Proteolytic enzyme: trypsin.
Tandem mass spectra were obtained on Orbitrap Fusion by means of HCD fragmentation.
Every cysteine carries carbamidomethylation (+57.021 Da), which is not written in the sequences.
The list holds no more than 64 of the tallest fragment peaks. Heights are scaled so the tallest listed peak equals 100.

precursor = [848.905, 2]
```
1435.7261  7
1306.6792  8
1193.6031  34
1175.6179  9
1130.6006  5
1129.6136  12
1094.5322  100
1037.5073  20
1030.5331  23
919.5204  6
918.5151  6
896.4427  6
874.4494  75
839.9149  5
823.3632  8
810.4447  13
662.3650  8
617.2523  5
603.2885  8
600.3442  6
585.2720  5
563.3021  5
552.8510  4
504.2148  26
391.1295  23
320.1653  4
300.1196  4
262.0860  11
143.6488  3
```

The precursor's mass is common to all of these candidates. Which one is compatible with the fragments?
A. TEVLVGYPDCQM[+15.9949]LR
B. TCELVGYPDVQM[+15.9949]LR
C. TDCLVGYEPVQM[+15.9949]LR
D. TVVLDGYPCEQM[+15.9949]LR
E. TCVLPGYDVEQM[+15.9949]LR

Answer: B (TCELVGYPDVQM[+15.9949]LR). Per candidate, the matched b and y ions number 1 for A, 13 for B, 2 for C, 1 for D and 3 for E.

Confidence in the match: 99%
Fragment assignments: 1094.5322 [y9] | 874.4494 [y7] | 1193.6031 [y10] | 504.2148 [b4] | 1030.5331 [y9-CH4SO] | 391.1295 [b3] | 1037.5073 [y8] | 810.4447 [y7-CH4SO] | 262.0860 [b2] | 662.3650 [y5] | 1306.6792 [y11] | 823.3632 [b7] | 603.2885 [b5] | 1435.7261 [y12] | 563.3021 [y4] | 839.9149 [parent-H2O²⁺] | 585.2720 [b5-H2O]